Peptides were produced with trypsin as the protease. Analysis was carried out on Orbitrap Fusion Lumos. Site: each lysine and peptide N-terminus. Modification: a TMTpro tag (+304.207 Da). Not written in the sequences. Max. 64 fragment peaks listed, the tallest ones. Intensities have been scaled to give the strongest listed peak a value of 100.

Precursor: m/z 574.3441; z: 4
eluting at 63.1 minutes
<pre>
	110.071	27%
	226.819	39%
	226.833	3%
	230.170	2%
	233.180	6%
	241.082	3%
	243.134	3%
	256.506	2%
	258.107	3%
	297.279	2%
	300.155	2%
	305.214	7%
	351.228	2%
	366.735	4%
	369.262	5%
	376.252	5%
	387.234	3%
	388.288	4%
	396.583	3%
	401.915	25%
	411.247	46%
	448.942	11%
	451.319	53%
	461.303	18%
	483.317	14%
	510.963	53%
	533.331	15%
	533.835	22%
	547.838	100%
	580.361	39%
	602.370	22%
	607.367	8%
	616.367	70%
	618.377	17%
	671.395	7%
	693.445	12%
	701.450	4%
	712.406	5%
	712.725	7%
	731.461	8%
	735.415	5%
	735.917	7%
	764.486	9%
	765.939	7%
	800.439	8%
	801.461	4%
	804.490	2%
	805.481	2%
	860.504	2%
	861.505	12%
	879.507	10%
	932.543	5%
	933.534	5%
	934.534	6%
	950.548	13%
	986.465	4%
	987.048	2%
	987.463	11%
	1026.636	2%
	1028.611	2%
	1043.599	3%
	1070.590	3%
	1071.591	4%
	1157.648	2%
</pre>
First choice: KVEEHIADALEK
P(correct): 0.99
Modified residues: only the fixed ones | Chemical formula: C84[13C]21H175N19[15N]6O30 | Monoisotopic mass: 2293.3463 Da | Precursor mass error: +0.4 ppm | Backbone bonds with an ion: 10 of 11 | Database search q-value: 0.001 | Neutral mass: 2293.347 Da
Assigned peaks: 547.84 = b4²⁺, 616.37 = b5²⁺, 451.32 = y1, 510.96 = b8³⁺, 411.25 = b5³⁺, 580.36 = y2, 110.07 = imm(H), 483.32 = b3²⁺, 950.55 = y6, 861.51 = y5-H2O, 693.45 = y3, 448.94 = b6³⁺, 879.51 = y5, 764.49 = y4, 607.37 = b5-H2O²⁺, 765.94 = b8²⁺, 305.21 = tag ion, 932.54 = y6-H2O, 369.26 = b1²⁺, 801.46 = b9²⁺, 258.11 = internal ADA, 243.13 = internal LE, 300.16 = internal IAD